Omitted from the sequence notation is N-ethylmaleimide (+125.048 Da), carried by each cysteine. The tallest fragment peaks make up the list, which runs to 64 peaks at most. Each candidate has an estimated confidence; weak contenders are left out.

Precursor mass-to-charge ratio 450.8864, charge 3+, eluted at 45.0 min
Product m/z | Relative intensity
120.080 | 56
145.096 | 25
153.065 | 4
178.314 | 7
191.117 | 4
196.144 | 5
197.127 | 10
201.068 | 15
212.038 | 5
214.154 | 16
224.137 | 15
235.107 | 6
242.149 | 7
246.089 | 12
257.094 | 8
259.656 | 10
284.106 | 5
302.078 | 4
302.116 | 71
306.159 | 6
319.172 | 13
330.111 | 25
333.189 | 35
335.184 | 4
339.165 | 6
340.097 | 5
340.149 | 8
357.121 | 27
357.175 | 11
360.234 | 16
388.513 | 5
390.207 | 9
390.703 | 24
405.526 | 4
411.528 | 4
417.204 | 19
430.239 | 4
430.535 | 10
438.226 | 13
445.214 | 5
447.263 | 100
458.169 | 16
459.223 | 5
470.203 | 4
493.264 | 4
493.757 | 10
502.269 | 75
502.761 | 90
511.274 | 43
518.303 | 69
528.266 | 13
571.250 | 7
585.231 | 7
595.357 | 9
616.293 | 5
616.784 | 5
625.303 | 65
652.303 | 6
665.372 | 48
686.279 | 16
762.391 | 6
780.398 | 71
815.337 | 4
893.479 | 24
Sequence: TCQIDFASGRK
Probability: 99%
Modified residues: only the fixed ones | Chemical formula: C57H91N17O19S | Calculated mass: 1349.6398 Da | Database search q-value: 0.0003 | Protein: 28 kDa ribonucleo protein (FGENESH: predicted gene_5.186, A0A0K3CE30) | Precursor neutral mass: 1349.637 Da
Marked peaks: 120.080 -> imm F, 214.154 -> int QI-CO, 224.137 -> y4^2+, 242.149 -> int QI, 259.656 -> y5^2+, 302.116 -> a2, 330.111 -> b2, 333.189 -> y6^2+, 357.121 -> int CQ, 357.175 -> int QID, 360.234 -> y3, 390.703 -> y7^2+, 417.204 -> y10^3+, 430.239 -> y4-NH3, 445.214 -> prec-NH3^3+, 447.263 -> y4, 458.169 -> b3, 470.203 -> int CQI, 502.269 -> y9-H2O^2+, 502.761 -> y9-NH3^2+, 511.274 -> y9^2+, 518.303 -> y5, 571.250 -> b4, 585.231 -> int CQID, 616.293 -> y10-H2O^2+, 616.784 -> y10-NH3^2+, 625.303 -> y10^2+, 665.372 -> y6, 686.279 -> b5, 762.391 -> y7-H2O, 780.398 -> y7, 815.337 -> b6-H2O, 893.479 -> y8

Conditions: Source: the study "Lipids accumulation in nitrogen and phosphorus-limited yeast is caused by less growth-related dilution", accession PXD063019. Species in the dataset: Yarrowia lipolytica and Rhodotorula toruloides. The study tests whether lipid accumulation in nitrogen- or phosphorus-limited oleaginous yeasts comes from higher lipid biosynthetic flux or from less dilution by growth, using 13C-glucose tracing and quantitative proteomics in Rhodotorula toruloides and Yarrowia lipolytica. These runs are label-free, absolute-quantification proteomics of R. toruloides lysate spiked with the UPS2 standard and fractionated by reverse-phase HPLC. The proteins were cleaved with trypsin. Frag. method: HCD.